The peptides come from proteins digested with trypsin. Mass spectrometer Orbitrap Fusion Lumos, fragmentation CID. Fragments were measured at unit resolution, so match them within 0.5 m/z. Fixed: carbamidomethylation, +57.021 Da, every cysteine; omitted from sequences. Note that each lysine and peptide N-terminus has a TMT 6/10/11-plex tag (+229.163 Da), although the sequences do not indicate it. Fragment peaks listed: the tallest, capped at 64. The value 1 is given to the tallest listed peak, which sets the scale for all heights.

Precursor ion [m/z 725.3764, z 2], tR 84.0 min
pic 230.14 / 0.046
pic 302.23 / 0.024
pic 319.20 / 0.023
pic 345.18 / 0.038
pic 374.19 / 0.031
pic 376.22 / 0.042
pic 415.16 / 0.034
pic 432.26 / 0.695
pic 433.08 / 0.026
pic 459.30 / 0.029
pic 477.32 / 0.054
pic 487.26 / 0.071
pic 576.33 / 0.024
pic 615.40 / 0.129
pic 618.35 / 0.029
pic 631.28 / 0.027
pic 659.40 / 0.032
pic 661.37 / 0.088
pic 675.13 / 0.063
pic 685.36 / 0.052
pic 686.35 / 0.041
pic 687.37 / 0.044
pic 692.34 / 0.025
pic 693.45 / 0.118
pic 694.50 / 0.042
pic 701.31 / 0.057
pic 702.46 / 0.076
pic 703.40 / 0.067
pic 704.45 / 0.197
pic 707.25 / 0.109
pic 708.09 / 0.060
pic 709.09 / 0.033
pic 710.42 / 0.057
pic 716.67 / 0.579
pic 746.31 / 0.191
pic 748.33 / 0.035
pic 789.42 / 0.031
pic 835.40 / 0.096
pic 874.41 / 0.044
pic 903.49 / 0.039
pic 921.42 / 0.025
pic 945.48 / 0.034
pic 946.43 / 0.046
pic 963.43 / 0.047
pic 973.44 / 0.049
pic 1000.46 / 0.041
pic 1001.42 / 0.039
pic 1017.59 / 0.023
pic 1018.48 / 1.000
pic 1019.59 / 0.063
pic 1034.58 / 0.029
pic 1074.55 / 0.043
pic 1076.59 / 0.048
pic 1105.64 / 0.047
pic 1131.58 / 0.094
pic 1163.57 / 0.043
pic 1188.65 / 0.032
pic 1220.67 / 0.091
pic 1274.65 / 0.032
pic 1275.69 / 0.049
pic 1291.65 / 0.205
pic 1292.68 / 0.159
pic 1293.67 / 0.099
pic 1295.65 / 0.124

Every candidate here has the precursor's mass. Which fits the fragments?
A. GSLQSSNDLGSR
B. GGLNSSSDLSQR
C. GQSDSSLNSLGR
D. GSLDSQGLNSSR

GSLQSSNDLGSR, option A. Matched b and y fragment ions: 18 for A, 3 for B, 11 for C and 9 for D.

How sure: 0.99
Annotated peaks: 319.20: y3+, 432.26: y4+, 661.37: y6+, 748.33: y7+, 835.40: y8+, 963.43: y9+, 1076.59: y10+, 1163.57: y11+, 374.19: b2+, 487.26: b3+, 615.40: b4+, 702.46: b5+, 789.42: b6+, 903.49: b7+, 1018.48: b8+, 1131.58: b9+, 1188.65: b10+, 1275.69: b11+, 302.23: y3-NH3+, 415.16: y4-NH3+, 945.48: y9-H2O+, 946.43: y9-NH3+, 685.36: b5-NH3+, 1000.46: b8-H2O+, 459.30: a3+, 716.67: prec-H2O++, 433.08: y4+ isotope, 1019.59: b8+ isotope